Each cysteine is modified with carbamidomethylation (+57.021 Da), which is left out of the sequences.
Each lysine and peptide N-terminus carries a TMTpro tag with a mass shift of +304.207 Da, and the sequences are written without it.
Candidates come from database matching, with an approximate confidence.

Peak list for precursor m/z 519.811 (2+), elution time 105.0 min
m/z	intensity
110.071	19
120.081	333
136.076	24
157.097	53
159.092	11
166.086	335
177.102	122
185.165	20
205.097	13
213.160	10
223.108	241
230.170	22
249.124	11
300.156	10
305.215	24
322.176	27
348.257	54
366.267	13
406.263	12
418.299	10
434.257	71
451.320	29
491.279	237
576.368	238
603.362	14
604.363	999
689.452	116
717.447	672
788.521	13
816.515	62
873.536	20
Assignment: EGLIVGF (prob. 99%)
From protein: Vacuolar protein sorting-associated protein 51 homolog (Vps51, A6HZC7) | Peptide ends: one end was not made by the enzyme
Peak identities: immonium F 120.081 | int. VG 157.097 | y1 166.086 | int. IV-CO 185.165 | y2-H2O 205.097 | int. IV 213.160 | y2 223.108 | tag ion 305.215 | y3 322.176 | a1 406.263 | b1 434.257 | b2 491.279 | a3 576.368 | b3 604.363 | a4 689.452 | b4 717.447 | a5 788.521 | b5 816.515 | b6 873.536

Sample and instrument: Origin (species): Rattus norvegicus. Enzymatic digestion was performed using trypsin. The spectra were recorded on Q Exactive HF.